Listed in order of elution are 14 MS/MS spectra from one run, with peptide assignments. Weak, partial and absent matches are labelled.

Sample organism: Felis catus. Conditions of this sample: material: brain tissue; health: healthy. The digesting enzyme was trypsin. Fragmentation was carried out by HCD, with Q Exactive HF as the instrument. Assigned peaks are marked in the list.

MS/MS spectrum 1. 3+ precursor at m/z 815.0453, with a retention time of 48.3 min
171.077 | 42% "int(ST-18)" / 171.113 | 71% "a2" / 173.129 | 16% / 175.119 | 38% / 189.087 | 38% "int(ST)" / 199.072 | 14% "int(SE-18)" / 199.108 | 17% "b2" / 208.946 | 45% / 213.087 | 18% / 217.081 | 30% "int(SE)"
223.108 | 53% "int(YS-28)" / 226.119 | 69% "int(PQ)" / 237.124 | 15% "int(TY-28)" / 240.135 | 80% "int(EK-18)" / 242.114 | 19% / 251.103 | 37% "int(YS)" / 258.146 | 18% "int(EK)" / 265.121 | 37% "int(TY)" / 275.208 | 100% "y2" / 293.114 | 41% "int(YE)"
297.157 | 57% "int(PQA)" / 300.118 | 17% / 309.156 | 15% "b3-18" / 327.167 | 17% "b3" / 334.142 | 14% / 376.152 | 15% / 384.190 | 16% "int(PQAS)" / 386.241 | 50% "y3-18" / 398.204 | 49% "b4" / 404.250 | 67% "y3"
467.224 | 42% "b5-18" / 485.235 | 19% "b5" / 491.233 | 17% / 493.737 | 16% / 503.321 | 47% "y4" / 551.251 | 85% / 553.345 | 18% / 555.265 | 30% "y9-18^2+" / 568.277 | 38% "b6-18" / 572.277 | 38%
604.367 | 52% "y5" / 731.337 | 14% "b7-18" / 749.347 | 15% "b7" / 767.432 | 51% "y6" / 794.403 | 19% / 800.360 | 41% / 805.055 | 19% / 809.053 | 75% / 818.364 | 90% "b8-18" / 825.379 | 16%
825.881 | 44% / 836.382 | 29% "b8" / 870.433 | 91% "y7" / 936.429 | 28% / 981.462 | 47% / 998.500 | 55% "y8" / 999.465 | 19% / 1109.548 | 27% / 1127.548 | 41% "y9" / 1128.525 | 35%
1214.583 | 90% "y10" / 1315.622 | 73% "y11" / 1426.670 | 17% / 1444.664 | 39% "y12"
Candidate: TPQASTYSYETSEQCYTVEKK
P(correct): 80%
Runners-up: PTQASTYSYETSEQCYTVEKK - 15%

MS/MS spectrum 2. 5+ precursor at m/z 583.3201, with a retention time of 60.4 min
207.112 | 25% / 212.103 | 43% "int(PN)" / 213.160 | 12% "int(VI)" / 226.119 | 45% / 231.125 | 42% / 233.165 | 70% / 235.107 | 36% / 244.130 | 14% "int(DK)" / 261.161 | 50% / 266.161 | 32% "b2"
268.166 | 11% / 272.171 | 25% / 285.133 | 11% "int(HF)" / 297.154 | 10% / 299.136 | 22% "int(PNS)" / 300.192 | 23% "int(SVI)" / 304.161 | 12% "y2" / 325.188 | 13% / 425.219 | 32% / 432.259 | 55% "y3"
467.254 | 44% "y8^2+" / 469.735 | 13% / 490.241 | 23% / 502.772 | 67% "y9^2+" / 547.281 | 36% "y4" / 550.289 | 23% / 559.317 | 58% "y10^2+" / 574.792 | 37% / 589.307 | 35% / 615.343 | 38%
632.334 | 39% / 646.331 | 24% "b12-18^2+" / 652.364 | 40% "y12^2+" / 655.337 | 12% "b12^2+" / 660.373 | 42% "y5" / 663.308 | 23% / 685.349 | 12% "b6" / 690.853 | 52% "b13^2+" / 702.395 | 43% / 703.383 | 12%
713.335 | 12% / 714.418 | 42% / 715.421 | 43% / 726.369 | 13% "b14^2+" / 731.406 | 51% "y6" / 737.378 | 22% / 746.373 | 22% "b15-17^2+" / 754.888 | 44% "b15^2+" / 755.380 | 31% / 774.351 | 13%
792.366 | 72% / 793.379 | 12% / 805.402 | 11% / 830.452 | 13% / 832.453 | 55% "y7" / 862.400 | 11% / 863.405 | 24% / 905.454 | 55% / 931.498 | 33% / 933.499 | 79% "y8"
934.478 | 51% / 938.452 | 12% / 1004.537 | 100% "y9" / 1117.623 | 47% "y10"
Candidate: KHFNTGPKPNSTAAGVSVIATTALDKER via the M+2 peak
P(correct): 99%
Molecular formula: C126H208N38O41; Explained intensity: 48%

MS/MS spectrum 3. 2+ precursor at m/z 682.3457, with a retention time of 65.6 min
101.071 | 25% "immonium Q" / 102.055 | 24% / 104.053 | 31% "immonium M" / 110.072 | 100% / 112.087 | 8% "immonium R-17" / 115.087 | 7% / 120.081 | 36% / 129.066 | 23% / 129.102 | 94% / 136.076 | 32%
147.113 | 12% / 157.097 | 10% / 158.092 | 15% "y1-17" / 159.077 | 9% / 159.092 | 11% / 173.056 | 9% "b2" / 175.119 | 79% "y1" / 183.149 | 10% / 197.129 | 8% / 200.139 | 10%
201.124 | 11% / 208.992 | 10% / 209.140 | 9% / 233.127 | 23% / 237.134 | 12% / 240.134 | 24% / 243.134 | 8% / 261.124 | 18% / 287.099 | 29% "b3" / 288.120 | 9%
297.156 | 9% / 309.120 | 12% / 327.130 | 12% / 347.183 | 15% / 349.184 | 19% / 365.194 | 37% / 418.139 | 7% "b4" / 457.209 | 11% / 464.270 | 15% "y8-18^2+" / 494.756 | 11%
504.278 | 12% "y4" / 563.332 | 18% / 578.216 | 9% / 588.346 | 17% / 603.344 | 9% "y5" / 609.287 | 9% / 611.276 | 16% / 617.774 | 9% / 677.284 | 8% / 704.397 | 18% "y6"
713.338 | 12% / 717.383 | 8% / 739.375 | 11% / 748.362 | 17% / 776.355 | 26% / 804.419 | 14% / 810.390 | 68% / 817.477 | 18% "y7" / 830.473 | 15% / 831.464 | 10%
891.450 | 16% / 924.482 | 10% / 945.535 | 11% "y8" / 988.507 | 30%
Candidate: DGNMQLTVLTDR via the M+1 peak
P(correct): 99%
Molecular formula: C55H95N17O21S; Explained intensity: 23%

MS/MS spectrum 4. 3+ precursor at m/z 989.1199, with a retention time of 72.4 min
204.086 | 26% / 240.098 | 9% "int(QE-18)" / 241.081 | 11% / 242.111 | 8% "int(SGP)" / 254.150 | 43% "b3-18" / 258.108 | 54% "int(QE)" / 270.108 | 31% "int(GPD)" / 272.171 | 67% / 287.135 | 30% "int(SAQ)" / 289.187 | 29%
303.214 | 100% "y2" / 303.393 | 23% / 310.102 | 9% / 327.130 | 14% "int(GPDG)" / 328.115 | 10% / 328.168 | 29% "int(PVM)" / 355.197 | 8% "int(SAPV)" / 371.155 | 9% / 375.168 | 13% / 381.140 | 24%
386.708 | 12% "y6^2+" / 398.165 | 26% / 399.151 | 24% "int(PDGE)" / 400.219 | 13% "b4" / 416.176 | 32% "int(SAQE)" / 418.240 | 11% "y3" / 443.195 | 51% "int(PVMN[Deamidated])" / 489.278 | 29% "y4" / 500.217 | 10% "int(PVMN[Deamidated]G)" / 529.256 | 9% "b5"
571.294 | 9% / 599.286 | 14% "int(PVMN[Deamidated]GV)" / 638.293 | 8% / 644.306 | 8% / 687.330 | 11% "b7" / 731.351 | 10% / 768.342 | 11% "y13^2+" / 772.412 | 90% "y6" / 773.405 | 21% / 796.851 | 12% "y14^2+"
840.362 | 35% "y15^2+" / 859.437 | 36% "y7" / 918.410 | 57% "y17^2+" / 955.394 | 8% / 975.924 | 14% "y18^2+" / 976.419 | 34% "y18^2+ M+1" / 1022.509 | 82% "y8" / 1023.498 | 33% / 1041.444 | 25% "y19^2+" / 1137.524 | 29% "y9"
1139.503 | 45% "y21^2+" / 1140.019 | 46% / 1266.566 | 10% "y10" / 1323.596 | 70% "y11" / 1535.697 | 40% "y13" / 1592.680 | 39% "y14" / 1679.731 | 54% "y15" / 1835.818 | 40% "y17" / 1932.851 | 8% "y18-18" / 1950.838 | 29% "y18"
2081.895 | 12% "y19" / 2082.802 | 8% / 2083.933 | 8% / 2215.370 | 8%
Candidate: LSAQESAPVMN[Deamidated]GVSGPDGEDYSPWADRK via the M+1 peak
P(correct): 90%
Molecular formula: C126H190N34O47S; Explained intensity: 76%

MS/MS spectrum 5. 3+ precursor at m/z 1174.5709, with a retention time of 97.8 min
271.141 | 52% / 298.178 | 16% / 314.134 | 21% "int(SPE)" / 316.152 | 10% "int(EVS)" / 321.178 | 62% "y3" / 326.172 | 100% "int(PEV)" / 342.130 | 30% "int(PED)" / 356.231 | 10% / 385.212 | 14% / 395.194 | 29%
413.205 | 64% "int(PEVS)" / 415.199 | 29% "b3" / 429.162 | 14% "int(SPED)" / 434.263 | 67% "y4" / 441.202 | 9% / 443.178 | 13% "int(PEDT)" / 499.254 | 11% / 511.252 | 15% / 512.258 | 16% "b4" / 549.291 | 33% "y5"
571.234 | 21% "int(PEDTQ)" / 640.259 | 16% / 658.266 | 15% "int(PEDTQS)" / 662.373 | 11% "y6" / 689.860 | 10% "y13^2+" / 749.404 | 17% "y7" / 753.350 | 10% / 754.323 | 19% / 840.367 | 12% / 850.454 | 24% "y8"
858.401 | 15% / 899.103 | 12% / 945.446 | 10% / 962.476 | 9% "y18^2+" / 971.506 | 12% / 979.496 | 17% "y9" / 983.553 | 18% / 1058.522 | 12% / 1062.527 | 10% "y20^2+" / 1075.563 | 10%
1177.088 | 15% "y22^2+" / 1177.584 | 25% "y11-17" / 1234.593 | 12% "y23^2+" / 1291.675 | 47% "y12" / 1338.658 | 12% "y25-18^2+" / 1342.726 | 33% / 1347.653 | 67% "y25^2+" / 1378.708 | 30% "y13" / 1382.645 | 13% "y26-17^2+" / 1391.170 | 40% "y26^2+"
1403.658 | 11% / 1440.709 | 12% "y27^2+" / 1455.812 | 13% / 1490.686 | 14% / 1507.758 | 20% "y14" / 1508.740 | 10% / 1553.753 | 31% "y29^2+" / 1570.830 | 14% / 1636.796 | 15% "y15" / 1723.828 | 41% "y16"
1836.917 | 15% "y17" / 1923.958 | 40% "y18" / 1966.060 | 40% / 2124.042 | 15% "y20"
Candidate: DLWPEVSPEDTQSLSLSEESPSKETSLDISSK via the M+1 peak
P(correct): 99%
Molecular formula: C150H238N36O61; Explained intensity: 71%

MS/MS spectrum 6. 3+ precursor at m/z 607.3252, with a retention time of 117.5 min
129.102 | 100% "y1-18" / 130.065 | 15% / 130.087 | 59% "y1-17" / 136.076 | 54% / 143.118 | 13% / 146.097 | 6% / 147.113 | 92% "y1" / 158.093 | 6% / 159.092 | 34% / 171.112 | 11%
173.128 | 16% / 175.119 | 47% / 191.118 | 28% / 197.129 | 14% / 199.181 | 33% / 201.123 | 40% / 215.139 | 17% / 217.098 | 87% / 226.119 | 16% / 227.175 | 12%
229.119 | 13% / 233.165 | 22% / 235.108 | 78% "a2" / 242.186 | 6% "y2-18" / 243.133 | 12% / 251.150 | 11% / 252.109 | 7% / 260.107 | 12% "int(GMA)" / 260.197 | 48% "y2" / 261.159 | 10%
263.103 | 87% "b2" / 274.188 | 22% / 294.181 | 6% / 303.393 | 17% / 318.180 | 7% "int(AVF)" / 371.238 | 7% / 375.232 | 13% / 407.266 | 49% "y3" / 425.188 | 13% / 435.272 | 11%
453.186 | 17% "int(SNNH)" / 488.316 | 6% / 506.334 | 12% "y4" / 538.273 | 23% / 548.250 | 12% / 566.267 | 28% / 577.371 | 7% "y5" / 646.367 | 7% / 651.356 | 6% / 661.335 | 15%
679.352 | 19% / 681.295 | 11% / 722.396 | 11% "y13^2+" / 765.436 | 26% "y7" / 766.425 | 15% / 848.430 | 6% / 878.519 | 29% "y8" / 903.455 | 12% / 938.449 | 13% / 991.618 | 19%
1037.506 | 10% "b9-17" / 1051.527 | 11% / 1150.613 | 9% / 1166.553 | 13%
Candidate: FDLSNNHLLGMAVFLK via the M+1 peak
P(correct): 95%
Molecular formula: C84H131N21O22S; Explained intensity: 44%

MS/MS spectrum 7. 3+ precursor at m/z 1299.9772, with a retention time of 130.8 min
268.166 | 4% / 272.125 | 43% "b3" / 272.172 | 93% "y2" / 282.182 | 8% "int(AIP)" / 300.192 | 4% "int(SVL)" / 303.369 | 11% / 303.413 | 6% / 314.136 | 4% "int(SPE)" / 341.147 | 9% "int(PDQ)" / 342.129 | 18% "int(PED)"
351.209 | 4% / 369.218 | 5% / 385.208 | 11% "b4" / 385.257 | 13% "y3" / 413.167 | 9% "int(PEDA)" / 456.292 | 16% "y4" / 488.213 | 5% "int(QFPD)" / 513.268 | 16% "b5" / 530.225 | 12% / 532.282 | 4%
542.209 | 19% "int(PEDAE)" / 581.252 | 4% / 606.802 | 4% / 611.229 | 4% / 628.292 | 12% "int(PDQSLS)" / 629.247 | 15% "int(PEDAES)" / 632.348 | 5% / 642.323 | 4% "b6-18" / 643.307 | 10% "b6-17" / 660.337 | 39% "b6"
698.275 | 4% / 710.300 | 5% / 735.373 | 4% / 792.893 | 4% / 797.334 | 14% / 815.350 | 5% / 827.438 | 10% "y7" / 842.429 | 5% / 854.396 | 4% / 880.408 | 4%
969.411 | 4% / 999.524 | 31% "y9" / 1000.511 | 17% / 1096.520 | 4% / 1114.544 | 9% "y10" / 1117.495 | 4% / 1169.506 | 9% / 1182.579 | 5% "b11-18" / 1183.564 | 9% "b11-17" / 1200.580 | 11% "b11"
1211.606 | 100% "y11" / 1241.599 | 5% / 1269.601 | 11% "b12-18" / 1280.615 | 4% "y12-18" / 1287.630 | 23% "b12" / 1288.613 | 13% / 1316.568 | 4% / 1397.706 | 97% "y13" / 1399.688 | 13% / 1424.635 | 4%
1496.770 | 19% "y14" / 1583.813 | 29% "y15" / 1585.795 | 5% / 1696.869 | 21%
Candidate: DGVLQFPDQSLSPEDAESVSVLSVVSPDTANQEAIPR via the M+1 peak
P(correct): 90%
Molecular formula: C167H266N44O63; Explained intensity: 76%

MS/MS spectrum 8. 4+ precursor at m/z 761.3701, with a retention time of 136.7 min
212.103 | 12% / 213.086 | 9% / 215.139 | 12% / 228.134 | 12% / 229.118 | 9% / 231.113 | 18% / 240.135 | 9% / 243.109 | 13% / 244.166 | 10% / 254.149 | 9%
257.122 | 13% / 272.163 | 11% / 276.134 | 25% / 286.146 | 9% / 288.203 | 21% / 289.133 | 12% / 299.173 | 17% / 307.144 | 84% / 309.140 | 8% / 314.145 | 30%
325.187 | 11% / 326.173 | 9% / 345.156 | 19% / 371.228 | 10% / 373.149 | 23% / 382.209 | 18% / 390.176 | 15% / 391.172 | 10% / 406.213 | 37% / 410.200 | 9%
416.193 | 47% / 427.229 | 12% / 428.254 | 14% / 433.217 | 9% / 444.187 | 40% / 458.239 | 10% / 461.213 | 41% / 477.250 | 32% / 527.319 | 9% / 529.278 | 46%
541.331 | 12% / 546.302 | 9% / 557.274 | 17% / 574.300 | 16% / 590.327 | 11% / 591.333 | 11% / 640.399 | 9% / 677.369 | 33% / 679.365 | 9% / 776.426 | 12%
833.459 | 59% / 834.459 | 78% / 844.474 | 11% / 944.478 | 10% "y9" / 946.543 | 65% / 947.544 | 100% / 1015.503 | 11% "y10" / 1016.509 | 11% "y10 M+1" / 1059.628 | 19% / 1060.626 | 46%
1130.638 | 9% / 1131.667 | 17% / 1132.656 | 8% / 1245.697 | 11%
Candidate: EGN[Deamidated]PNDPIDLLWLGTASTMATSASSHLNK via the M+1 peak
P(correct): 20%
Runners-up: EGNPN[Deamidated]DPIDLLWLGTASTMATSASSHLNK via the M+1 peak - 20%; EGNPNDPIDLLWLGTASTMATSASSHLNK via the M+2 peak - 15%; something else - 45%

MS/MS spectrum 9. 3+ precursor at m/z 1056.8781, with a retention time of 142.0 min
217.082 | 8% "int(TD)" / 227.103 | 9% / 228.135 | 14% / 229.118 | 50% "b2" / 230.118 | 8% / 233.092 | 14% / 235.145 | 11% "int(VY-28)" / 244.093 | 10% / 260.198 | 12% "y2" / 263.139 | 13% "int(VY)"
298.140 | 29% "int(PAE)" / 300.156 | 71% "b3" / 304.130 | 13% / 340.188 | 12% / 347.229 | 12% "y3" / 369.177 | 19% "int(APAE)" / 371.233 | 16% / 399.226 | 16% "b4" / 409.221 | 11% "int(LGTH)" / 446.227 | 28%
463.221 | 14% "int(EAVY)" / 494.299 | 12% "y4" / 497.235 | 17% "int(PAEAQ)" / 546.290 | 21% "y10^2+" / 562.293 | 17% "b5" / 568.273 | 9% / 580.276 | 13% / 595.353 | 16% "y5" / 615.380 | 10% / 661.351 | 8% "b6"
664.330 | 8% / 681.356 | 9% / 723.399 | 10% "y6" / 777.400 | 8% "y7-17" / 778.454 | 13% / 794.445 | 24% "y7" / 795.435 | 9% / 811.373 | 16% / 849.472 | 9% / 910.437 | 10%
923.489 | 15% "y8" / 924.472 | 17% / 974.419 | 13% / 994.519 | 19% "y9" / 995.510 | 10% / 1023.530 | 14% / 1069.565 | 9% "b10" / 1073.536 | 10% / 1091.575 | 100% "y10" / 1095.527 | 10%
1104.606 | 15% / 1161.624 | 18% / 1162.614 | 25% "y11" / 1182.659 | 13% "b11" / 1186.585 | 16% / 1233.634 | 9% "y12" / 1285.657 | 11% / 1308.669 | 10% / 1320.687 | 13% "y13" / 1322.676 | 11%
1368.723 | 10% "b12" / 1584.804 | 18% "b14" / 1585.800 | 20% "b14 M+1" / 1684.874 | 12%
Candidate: VEAVYVLGTHLWTDVYSAAPAEAQTFSLK via the M+2 peak
P(correct): 99%
Molecular formula: C147H220N34O44; Explained intensity: 62%

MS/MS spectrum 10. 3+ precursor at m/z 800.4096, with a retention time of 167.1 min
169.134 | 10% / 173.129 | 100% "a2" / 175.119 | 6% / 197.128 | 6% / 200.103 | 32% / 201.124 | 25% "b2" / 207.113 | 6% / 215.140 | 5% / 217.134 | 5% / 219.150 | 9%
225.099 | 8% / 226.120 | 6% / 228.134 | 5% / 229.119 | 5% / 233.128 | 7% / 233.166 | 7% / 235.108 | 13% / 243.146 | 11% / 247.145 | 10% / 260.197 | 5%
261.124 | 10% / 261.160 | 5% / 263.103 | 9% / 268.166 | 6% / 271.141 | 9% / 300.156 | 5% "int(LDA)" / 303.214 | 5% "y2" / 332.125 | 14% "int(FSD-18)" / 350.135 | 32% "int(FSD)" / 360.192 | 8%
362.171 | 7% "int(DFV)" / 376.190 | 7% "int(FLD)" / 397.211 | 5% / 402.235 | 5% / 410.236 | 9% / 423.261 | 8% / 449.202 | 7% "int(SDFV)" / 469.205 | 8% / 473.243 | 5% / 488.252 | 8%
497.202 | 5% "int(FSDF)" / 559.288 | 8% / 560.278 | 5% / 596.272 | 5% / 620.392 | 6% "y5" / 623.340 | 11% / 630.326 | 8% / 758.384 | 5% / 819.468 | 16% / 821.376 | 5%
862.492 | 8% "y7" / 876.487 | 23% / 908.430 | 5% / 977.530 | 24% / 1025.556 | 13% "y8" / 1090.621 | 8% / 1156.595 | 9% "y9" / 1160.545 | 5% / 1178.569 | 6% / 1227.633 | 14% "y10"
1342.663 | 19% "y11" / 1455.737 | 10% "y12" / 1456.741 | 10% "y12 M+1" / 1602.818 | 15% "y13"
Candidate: SIFSDFVFLDAMYNQGFIRK via the M+1 peak
P(correct): 99%
Molecular formula: C113H164N26O30S; Explained intensity: 45%

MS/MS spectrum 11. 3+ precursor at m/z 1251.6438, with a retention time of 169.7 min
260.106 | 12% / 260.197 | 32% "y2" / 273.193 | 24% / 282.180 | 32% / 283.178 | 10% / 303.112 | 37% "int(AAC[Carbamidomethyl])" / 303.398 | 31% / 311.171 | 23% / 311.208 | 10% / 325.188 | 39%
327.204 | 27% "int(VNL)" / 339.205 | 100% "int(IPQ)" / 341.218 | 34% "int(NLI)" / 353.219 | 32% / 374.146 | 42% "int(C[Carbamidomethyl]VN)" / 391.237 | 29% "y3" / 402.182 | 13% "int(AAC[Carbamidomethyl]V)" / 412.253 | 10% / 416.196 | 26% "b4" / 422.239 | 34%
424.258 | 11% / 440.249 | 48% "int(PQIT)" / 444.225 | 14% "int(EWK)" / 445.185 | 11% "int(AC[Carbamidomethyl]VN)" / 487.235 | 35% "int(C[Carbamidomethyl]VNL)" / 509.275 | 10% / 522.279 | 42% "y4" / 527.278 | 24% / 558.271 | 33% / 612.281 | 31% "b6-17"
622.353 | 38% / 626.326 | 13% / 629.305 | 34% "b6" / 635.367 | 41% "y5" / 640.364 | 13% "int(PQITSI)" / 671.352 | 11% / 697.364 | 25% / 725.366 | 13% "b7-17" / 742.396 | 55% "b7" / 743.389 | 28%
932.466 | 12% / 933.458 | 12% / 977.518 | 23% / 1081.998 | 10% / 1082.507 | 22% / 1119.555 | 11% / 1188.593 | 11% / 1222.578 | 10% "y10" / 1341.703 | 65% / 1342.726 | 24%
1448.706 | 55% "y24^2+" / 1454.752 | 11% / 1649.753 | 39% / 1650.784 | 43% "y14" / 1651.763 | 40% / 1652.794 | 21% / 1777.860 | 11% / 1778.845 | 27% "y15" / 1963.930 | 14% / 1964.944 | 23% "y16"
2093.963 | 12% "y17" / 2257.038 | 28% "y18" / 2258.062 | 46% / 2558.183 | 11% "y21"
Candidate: LAAC[Carbamidomethyl]VNLIPQITSIYEWKGELEEDN[Deamidated]EVLMMIK via the M+2 peak
P(correct): 85%
Runners-up: something else - 15%
Molecular formula: C167H268N38O53S3; Explained intensity: 52%

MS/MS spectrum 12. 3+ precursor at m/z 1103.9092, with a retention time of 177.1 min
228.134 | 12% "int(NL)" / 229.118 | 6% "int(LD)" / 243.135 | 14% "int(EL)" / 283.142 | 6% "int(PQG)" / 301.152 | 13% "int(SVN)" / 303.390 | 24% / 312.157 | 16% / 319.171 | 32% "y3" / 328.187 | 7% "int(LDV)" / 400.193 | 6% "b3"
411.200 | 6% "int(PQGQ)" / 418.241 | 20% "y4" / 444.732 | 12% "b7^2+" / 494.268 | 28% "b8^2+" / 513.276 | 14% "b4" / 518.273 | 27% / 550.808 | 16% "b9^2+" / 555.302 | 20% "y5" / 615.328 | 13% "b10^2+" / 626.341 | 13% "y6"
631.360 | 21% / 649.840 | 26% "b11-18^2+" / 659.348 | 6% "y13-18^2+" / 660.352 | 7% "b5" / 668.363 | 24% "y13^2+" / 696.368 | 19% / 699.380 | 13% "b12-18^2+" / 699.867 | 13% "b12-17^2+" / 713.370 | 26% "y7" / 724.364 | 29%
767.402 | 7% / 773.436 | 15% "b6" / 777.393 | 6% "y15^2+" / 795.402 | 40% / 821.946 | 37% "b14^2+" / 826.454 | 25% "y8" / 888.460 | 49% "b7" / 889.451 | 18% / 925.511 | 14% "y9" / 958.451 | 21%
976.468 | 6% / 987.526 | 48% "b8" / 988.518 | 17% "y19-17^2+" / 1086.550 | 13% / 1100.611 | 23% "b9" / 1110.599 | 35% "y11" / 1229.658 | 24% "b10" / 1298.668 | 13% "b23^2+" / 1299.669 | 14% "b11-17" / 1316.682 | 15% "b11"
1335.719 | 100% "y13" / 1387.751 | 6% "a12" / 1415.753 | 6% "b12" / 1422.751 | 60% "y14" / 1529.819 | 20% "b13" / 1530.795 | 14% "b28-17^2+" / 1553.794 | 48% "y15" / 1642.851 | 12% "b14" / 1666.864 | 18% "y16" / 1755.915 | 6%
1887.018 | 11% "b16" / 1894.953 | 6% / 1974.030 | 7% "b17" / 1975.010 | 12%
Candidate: RNELFLDVLESVNLLMSPQGQVLSAHVSGR via the M+1 peak
P(correct): 85%
Runners-up: something else - 15%
Molecular formula: C144H238N42O45S; Explained intensity: 79%

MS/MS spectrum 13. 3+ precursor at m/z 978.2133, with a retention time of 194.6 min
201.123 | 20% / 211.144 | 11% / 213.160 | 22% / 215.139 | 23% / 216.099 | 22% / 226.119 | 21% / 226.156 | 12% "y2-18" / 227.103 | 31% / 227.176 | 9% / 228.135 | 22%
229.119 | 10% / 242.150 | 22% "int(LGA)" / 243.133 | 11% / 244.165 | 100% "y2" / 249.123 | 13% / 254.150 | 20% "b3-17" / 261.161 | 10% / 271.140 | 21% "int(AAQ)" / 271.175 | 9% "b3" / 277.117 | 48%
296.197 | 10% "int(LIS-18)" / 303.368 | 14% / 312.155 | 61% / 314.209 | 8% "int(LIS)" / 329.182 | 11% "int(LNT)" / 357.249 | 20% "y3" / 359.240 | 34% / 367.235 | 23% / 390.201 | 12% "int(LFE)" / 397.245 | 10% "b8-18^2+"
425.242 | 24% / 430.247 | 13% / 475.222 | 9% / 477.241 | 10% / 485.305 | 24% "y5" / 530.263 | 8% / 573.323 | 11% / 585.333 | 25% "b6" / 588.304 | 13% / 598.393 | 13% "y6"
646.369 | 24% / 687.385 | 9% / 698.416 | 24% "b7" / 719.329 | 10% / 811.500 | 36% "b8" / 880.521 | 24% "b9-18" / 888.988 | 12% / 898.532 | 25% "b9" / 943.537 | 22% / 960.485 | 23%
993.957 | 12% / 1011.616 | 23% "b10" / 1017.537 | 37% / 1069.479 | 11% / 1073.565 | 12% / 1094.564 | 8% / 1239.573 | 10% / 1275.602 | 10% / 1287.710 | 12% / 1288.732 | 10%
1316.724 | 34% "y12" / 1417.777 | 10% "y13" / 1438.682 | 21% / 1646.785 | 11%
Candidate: KAAQSVLISLFELNTPEFTMLLGALPK via the M+1 peak
P(correct): 55%
Runners-up: KAAQSVLISLFELN[Deamidated]TPEFTMLLGALPK - 45%

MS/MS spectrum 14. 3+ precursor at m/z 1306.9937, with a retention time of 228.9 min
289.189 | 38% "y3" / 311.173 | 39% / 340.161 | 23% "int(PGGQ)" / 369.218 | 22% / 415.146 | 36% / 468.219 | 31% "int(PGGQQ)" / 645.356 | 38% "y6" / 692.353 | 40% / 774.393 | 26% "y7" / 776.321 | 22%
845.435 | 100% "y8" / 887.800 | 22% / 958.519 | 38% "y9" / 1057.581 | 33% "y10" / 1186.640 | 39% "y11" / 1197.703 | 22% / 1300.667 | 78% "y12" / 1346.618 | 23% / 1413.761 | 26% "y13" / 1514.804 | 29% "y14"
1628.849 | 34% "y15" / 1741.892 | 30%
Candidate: NLPGGQQSSSQNFSEDTVVSLLNTINEVIAENLEAAK via the M+2 peak
P(correct): 60%
Runners-up: N[Deamidated]LPGGQQSSSQNFSEDTVVSLLNTINEVIAENLEAAK via the M+1 peak - 15%; NLPGGQQSSSQN[Deamidated]FSEDTVVSLLNTINEVIAENLEAAK via the M+1 peak - 10%; something else - 15%